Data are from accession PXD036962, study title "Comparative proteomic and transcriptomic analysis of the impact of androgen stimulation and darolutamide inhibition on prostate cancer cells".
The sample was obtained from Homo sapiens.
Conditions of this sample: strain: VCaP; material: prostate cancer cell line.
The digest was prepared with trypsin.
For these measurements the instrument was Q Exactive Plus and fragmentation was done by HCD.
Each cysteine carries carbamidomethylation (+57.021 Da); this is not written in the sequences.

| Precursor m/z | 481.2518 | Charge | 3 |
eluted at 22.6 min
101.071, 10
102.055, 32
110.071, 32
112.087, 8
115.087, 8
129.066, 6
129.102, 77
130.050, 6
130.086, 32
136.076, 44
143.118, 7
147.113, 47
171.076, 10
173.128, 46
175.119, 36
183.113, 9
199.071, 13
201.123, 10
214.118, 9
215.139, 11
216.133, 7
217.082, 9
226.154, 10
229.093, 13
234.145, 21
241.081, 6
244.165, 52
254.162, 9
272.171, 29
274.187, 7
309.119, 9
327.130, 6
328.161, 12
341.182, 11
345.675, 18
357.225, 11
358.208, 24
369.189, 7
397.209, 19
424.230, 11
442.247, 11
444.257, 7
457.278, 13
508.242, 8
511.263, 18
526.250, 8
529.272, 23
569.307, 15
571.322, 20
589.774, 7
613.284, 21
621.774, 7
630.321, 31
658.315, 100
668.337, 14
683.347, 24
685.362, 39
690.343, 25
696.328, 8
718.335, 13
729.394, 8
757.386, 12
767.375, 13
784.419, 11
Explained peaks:
y1	147.11
y2	244.17
y3	358.21
y4	457.28
y5	571.32
y6	685.36
b2	254.16
b4	442.25
b5	529.27
b6	658.32
b7	757.39
y1-H2O	129.10
y1-NH3	130.09
y2-H2O	226.15
y3-NH3	341.18
y6-NH3	668.34
b4-H2O	424.23
b5-H2O	511.26
a6	630.32
int. VNN	328.16
imm E	102.06
imm R-NH3	112.09
Top candidate: RPSTSEVNNVNPK, 0.99
Molecular formula: C59H100N20O22
Calculated mass: 1440.7321 Da
Precursor error: +1.0 ppm
Matched intensity: 50%
Bonds covered: 10 of 12
Source protein: Zinc finger protein 280D (ZNF280D, Q6N043)
Residues: 177-189
Organism: Homo sapiens
Measured neutral mass: 1440.734 Da
Looks chimeric with: SIRPDNM(+15.99)SEYSK, charge 3, m/z 481.56; its peaks: b2 201.12, y2 234.15, b3 357.23, y3 397.21, y4 526.25, b5 569.31, y5 613.28, b6 683.35